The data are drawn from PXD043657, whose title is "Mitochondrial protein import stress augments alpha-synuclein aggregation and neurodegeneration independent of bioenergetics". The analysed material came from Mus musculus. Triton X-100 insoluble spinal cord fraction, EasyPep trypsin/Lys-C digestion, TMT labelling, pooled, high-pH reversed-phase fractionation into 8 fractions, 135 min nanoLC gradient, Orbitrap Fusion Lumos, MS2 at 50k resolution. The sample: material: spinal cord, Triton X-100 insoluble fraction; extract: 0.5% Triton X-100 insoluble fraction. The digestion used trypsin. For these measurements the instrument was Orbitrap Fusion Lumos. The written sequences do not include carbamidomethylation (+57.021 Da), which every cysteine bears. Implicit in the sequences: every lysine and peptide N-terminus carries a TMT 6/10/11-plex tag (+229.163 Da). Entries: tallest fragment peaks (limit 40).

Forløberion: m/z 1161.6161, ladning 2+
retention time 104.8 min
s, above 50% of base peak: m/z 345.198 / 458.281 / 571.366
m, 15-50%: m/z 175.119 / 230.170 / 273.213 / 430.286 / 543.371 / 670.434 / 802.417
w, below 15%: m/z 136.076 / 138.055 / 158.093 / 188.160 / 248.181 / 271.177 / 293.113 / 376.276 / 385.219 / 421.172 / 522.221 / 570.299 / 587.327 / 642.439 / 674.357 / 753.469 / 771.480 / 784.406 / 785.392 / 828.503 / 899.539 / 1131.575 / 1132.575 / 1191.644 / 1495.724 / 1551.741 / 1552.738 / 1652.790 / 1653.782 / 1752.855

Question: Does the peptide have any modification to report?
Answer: None to report.

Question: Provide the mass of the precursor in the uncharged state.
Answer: Evaluating 2 × (m/z − 1.00728) gives 2321.218 Da.

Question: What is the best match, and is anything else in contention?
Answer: DLLVTGAYEITDQSGGAGGLR
ID confidence: 0.99
Lower-ranked matches: none close

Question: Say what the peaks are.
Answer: {"b1": 345.198, "b2": 458.281, "b3": 571.366, "y9": 802.417, "a2": 430.286, "cleaved tag": 230.170, "y1": 175.119, "b4": 670.434, "a3": 543.371, "imm(Y)": 136.076, "b7": 899.539, "b6": 828.503, "y4-17": 385.219, "a4": 642.439, "b5": 771.480, "y9-17": 785.392, "y9-18": 784.406, "internal-YE": 293.113, "y1-17": 158.093, "y16+i": 1552.738, "y7": 587.327, "y12+i": 1132.575, "y2-17": 271.177, "y17": 1652.790, "b9": 1191.644, "b5-18": 753.469, "y8": 674.357, "y12": 1131.575, "y7-17": 570.299, "y16": 1551.741, "internal-GAYE": 421.172}